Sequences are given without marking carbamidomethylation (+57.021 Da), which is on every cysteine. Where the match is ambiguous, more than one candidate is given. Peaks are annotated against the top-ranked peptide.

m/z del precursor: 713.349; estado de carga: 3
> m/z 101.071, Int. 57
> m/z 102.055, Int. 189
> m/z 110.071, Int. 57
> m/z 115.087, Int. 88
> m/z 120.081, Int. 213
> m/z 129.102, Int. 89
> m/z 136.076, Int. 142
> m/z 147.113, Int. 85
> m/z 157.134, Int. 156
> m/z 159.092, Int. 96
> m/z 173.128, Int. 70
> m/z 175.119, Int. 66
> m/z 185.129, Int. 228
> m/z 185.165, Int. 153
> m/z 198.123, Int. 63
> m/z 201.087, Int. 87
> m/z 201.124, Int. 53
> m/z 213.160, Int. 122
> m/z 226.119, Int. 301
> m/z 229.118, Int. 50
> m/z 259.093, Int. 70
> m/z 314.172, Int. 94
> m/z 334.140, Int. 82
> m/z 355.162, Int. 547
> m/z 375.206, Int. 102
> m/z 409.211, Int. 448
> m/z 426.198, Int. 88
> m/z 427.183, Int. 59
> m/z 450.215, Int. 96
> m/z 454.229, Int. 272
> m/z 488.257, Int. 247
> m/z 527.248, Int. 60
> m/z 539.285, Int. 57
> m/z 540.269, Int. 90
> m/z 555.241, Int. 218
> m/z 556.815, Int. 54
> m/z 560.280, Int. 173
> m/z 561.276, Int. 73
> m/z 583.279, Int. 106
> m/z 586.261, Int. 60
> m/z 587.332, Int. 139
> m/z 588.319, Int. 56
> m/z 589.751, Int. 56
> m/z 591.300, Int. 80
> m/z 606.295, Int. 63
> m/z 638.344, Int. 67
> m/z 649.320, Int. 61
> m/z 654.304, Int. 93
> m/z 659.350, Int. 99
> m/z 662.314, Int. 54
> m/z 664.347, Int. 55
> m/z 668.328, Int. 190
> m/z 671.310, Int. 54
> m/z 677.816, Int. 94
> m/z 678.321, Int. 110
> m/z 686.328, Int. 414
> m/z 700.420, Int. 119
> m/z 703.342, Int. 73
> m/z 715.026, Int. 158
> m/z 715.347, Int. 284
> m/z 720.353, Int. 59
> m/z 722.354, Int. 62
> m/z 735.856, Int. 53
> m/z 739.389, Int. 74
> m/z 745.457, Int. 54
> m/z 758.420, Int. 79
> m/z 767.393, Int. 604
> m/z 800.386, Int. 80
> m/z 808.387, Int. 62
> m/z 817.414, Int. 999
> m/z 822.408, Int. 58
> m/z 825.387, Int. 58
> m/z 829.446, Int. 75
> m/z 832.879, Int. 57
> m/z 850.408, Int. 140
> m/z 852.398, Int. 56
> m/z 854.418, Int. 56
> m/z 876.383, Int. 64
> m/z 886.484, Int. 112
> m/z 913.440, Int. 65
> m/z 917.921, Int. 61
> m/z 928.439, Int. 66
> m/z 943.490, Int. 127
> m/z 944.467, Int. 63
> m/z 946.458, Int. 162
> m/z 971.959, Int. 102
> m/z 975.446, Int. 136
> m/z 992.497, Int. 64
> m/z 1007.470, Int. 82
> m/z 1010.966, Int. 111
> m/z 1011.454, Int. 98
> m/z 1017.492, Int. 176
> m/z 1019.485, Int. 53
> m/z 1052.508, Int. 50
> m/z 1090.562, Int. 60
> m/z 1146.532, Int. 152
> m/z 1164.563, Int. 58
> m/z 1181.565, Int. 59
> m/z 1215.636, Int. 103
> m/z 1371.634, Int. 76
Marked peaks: y1 147.113; y5 649.320; y6 720.353; y7 817.414; y7++ 409.211; y8 946.458; y9 1017.492; y10 1146.532; y12 1371.634; y12++ 686.328; y13++ 735.856; y14++ 800.386; b2 185.129; b3 314.172; b5 539.285; b6 668.328; b7 767.393; b9 992.497; y1-H2O 129.102; y6-NH3 703.342; y8-H2O 928.439; y12-NH3++ 677.816; a2 157.134; int(EPQ) 355.162; int(AEPQ) 426.198; int(EAEP) 427.183; int(PQEV) 454.229; int(PAEEL) 540.269; int(PQEAE) 555.241; int(PAEELM) 671.310; imm Q 101.071; imm E 102.055; y12-NH3++ iso1 678.321
Match: LAEPQEVPQEAEPAEELMK [99%]
Molecular formula: C92H148N22O34S; Calculated monoisotopic mass: 2137.0249 Da; Share of listed intensity explained: 50%; Cleavages seen: 12 of 18; Organism: Rattus norvegicus

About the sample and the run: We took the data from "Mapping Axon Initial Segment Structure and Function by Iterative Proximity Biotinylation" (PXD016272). Taxonomy: Rattus norvegicus. Sample conditions: strain: Sprague-Dawley; material: primary hippocampal neurons; extract: streptavidin pull-down of biotinylated proteins. The peptides result from digestion with trypsin. For these spectra the fragmentation method was HCD.